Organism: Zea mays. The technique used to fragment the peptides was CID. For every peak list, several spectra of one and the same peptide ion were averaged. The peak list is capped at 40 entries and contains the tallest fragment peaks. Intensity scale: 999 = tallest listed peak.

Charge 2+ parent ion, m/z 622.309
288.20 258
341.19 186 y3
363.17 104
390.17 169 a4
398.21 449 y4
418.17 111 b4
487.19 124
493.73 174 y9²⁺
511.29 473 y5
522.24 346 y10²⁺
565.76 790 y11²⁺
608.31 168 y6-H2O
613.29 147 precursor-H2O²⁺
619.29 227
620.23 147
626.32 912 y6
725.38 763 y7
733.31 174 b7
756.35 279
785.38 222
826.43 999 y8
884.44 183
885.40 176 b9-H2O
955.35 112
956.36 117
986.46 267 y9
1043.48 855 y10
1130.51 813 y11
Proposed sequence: ISGC(+57.02)TVDIGHGK
Match confidence: 99%
Chemical formula: C51H86N16O18S
Intensity explained: 82%
Cleavages seen: 9 of 11